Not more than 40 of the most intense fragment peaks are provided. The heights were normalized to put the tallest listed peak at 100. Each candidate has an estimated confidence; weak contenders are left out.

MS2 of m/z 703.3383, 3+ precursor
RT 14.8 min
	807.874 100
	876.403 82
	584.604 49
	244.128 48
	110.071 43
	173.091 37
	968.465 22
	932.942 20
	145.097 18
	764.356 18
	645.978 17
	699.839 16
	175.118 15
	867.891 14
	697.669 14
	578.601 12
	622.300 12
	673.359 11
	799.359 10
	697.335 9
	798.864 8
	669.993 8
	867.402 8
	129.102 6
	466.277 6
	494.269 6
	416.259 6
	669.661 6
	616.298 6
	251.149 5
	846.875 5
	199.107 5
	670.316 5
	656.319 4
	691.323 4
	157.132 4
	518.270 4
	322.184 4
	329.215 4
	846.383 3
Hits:
- TAALHSESHTERDQEIQR (0.99)
Modifications: none; Molecular formula: C85H138N30O33; Share of listed intensity explained: 86%; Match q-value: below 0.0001; Protein: Liprin-beta-2 (PPFIBP2, Q8ND30); Measured neutral mass: 2106.993 Da; Residues whose order the peaks leave open: H9-D13, Q14-E15, I16-Q17
Assigned peaks:
H immonium: 110.07
a2: 145.10
b2: 173.09
y1: 175.12
b3: 244.13
int. LH: 251.15
int. ALH: 322.18
y3: 416.26
a5: 466.28
b5: 494.27
y15 3+: 622.30
y16 3+: 645.98
y10 2+: 656.32
y17 3+: 669.66
y17 3+ M+1: 669.99
y5: 673.36
y11-NH3 2+: 691.32
parent-H2O 3+: 697.34
parent-NH3 3+: 697.67
y11 2+: 699.84
y12 2+: 764.36
y13-H2O 2+: 798.86
y13-NH3 2+: 799.36
y13 2+: 807.87
b15 2+: 846.88
y14-H2O 2+: 867.40
y14-NH3 2+: 867.89
y14 2+: 876.40
y15 2+: 932.94
y16 2+: 968.47

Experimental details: The sample was sourced from Homo sapiens. Recorded for this sample: strain: A549; material: cell lysate immunoprecipitate; genotype: FGFR3 overexpression; extract: anti-FLAG immunoprecipitation. Protease: trypsin. The peptide ions were fragmented by HCD; the mass spectrometer was Orbitrap Exploris 480.